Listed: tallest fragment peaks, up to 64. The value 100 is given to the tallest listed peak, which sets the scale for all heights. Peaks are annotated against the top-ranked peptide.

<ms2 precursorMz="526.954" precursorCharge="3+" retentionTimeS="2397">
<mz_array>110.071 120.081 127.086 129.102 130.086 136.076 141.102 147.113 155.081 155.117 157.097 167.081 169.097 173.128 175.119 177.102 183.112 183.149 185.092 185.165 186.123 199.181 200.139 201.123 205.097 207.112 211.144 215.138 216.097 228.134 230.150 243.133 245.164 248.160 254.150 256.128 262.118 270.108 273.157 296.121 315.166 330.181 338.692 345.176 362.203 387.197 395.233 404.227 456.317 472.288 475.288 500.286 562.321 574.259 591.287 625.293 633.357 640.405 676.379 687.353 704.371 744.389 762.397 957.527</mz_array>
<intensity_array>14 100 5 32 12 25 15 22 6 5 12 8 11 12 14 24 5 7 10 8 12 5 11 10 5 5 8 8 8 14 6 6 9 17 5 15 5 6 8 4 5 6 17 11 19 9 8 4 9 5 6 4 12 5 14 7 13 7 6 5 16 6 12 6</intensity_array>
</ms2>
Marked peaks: 120.081 (immonium F); 129.102 (y1-H2O); 130.086 (y1-NH3); 147.113 (y1); 230.150 (y2-H2O); 248.160 (y2); 262.118 (b2); 315.166 (int(SLN)); 345.176 (y3-NH3); 362.203 (y3); 475.288 (y4); 562.321 (y5); 574.259 (b5-NH3); 591.287 (b5); 633.357 (y6); 676.379 (a6); 704.371 (b6); 744.389 (y7-H2O); 762.397 (y7)
Putative IDs:
1. [Carbamyl]-AFSKNILEASLNTK, 80%
2. AFSK[Carbamyl]NILEASLNTK, 10%
These differ only in where the modification sits.

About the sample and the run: Protease for the digest: trypsin. These are HCD spectra.